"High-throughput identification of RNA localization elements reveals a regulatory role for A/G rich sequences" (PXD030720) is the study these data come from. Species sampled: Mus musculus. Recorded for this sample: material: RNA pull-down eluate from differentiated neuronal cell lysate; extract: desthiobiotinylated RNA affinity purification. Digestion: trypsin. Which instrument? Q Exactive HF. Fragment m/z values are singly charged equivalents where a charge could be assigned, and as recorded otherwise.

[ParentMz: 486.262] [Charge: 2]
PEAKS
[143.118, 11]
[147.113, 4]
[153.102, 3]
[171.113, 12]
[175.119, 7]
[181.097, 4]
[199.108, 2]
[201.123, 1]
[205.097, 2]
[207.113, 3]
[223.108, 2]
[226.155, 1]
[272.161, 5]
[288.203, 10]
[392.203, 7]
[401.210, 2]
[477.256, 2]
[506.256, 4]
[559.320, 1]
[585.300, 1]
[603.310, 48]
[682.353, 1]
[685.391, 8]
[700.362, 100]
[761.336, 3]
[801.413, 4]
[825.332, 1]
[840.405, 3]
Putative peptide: AISLEGEPR
Confidence: uncertain, 45%
Runners-up: LSAELPADR (outside chance, 5%); other (uncertain, 50%)
The fragments do not clearly separate these candidates.
Measured neutral mass: 970.509 Da
Peak assignments under the best match: y1 = 175.119 | int(IS) = 201.123 | b3 = 272.161 | y3 = 401.210 | precursor-H2O²⁺ = 477.256 | b7-H2O = 682.353 | b7 = 700.362